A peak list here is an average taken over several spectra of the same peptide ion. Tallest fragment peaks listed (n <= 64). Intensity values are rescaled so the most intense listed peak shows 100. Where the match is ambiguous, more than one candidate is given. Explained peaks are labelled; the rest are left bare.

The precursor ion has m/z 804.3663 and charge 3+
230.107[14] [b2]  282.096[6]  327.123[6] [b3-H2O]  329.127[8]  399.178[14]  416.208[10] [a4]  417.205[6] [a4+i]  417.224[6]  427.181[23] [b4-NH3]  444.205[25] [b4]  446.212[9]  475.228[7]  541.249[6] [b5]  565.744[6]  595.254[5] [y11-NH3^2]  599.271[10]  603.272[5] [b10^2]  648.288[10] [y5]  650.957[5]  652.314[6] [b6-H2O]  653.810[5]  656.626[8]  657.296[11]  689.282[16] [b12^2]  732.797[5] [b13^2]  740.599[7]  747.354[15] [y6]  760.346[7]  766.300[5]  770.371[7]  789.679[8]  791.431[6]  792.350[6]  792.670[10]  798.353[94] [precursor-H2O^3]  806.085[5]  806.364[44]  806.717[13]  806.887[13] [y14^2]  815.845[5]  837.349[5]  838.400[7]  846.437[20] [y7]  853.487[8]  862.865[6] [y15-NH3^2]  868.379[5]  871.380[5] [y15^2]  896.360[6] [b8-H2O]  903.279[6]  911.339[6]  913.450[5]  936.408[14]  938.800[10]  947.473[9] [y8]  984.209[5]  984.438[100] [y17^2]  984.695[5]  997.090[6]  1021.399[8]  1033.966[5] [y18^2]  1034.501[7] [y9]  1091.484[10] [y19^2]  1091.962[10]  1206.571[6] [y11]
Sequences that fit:
  QTDVPEEDKYGN[+0.9840]STVVENTER (confidence 99%)
PTMs: deamidation on N12; Molecular formula: C99H155N27O43; Calculated mass: 2410.0772 Da; Bonds covered: 12 of 20

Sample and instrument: The sample derives from Zea mays. The data were collected using CID fragmentation.